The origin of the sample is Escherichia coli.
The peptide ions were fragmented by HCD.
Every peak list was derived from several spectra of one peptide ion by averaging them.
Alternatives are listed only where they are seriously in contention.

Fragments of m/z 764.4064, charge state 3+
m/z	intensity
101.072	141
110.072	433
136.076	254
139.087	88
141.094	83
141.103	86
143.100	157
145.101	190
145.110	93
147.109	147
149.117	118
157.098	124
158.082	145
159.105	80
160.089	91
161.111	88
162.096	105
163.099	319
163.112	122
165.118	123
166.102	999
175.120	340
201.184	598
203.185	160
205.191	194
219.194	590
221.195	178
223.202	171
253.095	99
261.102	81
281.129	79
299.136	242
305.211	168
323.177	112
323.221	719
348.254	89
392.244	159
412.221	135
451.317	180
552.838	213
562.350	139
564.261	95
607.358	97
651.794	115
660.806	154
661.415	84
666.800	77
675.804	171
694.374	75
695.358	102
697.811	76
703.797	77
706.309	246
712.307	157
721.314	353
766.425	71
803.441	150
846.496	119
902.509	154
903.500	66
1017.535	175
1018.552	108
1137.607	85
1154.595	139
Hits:
#1 (itraq8)-SIGVGQYQHDVSQTQLAR 99%
Calculated monoisotopic mass: 2290.1973 Da; Matched intensity: 24%; Species: Escherichia coli; Residues the ladder does not order: I2-G3, G5-Q6, Y7-Q8, S12-A17
Peak assignments:
imm. H: 110.072
y1: 175.120
imm. Y: 136.076
y9: 1017.535
cleaved tag: 305.211
b1: 392.244
y8: 902.509
y7: 803.441
imm. Q: 101.072
b3: 562.350
y10: 1154.595
b6: 846.496
y9 isotope: 1018.552
b10^2: 695.358
b8: 1137.607
b4: 661.415
y8 isotope: 903.500